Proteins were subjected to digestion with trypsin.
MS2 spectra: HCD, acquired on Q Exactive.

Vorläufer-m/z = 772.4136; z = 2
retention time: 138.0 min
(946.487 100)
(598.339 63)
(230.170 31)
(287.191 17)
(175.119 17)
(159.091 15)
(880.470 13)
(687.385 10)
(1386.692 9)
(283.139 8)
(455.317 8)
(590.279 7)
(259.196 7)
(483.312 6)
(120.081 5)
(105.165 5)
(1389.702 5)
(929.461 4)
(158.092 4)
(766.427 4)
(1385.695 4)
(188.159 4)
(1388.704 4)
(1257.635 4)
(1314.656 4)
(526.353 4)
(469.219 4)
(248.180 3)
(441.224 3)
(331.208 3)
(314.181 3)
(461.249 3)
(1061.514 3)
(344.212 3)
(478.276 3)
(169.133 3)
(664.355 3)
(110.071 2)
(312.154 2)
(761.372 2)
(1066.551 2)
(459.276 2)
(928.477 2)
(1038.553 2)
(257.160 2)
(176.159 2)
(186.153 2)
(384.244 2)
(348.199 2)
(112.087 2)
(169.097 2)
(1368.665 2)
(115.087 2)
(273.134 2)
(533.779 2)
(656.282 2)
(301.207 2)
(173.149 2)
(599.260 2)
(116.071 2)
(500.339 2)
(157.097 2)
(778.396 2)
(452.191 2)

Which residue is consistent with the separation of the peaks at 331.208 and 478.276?
A residue mass of 147.068, that of phenylalanine (F), matches the observed gap of 147.068.

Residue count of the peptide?
Residue count: 12.

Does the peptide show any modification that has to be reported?
Yes. To be listed: a TMT 6/10/11-plex tag on the N-terminus.

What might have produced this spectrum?
- [TMT6plex]-GPVDPANWFGVR, near certain, 99%

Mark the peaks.
175.119 is y1 | 331.208 is y3 | 478.276 is y4 | 664.355 is y5 | 778.396 is y6 | 946.487 is y8 | 1061.514 is y9 | 1257.635 is y11 | 287.191 is b1 | 384.244 is b2 | 483.312 is b3 | 598.339 is b4 | 766.427 is b6 | 880.470 is b7 | 1066.551 is b8 | 158.092 is y1-17 | 257.160 is y2-17 | 314.181 is y3-17 | 461.249 is y4-17 | 761.372 is y6-17 | 929.461 is y8-17 | 259.196 is a1 | 455.317 is a3 | 1038.553 is a8 | 157.097 is internal GV | 169.097 is internal PA | 283.139 is internal PAN | 312.154 is internal PVD | 469.219 is internal PANW | 112.087 is R-17 immonium | 120.081 is F immonium | 159.091 is W immonium | 230.170 is cleaved tag

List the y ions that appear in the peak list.
y1, y3, y4, y5, y6, y8, y9 and y11.